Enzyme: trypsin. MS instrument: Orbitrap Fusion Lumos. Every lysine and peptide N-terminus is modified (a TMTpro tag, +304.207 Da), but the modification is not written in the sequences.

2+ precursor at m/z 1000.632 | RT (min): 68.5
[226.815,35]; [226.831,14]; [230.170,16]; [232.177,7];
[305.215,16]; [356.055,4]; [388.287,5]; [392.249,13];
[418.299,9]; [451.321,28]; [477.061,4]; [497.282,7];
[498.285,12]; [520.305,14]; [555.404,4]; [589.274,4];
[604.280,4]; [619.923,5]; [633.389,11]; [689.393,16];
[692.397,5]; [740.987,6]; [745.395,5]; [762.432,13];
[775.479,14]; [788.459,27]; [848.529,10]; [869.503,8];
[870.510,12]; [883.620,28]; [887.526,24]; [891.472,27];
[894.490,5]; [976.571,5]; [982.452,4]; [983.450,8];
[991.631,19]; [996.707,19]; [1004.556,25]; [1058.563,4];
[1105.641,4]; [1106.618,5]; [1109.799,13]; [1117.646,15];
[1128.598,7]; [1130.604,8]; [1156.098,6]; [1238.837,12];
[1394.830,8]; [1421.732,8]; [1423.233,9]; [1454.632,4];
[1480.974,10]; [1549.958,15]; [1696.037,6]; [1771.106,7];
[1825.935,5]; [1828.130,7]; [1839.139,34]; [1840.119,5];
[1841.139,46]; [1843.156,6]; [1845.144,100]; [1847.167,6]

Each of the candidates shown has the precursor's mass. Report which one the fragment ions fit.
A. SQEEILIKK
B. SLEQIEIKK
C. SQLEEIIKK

Candidate C. b and y ions matched: 14 for A, 11 for B and 18 for C.

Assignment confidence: very strong, 99%
Ions assigned: 451.321 y1; 883.620 y2; 996.707 y3; 1109.799 y4; 555.404 y4 2+; 1238.837 y5; 619.923 y5 2+; 1480.974 y7; 740.987 y7 2+; 392.249 b1; 520.305 b2; 633.389 b3; 762.432 b4; 891.472 b5; 1004.556 b6; 1117.646 b7; 1549.958 b8; 775.479 b8 2+; 745.395 b4-NH3; 976.571 a6; 991.631 precursor-H2O 2+; 305.215 cleaved tag